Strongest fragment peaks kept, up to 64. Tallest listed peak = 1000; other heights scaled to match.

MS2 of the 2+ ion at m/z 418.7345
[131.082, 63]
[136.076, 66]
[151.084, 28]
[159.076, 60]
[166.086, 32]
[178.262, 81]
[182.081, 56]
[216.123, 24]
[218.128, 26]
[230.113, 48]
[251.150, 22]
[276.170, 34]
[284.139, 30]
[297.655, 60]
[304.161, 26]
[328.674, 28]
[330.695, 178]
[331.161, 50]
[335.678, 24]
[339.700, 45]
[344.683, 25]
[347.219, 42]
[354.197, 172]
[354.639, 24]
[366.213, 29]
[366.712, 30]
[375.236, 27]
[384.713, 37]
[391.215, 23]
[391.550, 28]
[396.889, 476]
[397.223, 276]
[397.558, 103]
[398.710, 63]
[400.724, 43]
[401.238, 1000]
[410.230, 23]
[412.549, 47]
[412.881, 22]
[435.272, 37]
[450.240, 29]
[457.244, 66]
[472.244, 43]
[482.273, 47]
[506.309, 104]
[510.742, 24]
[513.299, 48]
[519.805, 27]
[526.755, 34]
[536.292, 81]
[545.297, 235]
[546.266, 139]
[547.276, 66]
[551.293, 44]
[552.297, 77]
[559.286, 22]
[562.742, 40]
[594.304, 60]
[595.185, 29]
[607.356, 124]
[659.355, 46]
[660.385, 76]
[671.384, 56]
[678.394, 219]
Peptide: SAATARLF
Estimated probability: 0.99
Calculated monoisotopic mass: 835.4552 Da; Mass error: -0.9 ppm; Matched intensity: 21%; Bond coverage: 5 of 7; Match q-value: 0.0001
Peak labels:
131.082	a2
159.076	b2
166.086	y1
230.113	b3
330.695	y6-H2O(2+)
331.161	b4
339.700	y6(2+)
366.213	y7-H2O(2+)
435.272	y3
506.309	y4
607.356	y5
660.385	y6-H2O
671.384	b7
678.394	y6

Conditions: Sample species: Homo sapiens. Conditions of this sample: material: brain tumor tissue; clinical group: medulloblastoma; extract: HLA class I immunoprecipitation (W6/32). Take into account that no protease digestion was applied to these peptides. The instrument was Orbitrap Fusion Lumos, and the fragmentation method was CID.